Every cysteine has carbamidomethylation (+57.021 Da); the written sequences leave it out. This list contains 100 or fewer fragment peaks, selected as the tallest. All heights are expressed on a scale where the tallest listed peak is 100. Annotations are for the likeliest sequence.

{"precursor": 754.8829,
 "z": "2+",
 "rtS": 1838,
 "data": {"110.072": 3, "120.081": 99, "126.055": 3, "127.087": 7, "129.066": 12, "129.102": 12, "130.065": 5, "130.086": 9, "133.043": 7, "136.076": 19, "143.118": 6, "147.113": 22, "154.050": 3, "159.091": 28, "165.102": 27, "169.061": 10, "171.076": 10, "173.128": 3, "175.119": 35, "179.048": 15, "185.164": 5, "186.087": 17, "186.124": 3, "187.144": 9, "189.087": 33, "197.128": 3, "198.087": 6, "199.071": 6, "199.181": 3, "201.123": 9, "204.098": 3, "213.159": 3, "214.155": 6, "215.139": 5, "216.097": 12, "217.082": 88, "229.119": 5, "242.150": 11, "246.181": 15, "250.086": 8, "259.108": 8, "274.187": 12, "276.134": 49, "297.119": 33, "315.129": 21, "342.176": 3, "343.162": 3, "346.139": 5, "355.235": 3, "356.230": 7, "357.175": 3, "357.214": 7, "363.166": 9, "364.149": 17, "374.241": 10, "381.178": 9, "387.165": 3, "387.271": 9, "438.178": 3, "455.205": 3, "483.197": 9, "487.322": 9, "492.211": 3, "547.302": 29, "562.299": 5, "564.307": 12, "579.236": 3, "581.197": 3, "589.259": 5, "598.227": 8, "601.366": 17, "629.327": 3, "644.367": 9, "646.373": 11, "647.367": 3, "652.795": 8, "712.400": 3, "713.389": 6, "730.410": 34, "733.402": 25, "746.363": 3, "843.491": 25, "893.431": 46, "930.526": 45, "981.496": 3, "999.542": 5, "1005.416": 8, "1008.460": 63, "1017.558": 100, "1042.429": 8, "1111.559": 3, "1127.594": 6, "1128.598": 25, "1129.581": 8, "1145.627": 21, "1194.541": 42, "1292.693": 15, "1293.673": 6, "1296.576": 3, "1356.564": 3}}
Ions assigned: 147.113: y1; 246.181: y2; 374.241: y3; 487.322: y4; 601.366: y5; 730.410: y6; 843.491: y7; 930.526: y8; 1017.558: y9; 1145.627: y10; 1292.693: y11; 217.082: b2; 364.149: b3; 492.211: b4; 579.236: b5; 129.102: y1-H2O; 130.086: y1-NH3; 356.230: y3-H2O; 357.214: y3-NH3; 712.400: y6-H2O; 713.389: y6-NH3; 999.542: y9-H2O; 1127.594: y10-H2O; 1128.598: y10-NH3; 564.307: y10-H2O++; 199.071: b2-H2O; 346.139: b3-H2O; 1005.416: b9-NH3; 189.087: a2; 746.363: precursor-NH3++; 173.128: internal SI-CO; 198.087: internal QS-H2O; 201.123: internal SI; 214.155: internal LQ-CO; 216.097: internal QS; 242.150: internal LQ; 276.134: internal FQ; 357.175: internal IEN; 363.166: internal FQS; 120.081: imm(F)
Rank 1: SEFQSSIENLQVK [99%]
Modifications: none; Elemental formula: C65H105N17O24; Theoretical neutral mass: 1507.7518 Da; Error: -0.4 ppm; Share of listed intensity explained: 54%; Species: Homo sapiens; Residues the ladder does not order: S1-E2

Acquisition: The sample analysed here came from Homo sapiens. Sample details: run type: fraction series; strain: Hep3B; material: cells; health: hepatocellular carcinoma; method: Q Exactive, data-dependent LC-MS/MS; fraction: fraction 3. The spectra were recorded with HCD fragmentation.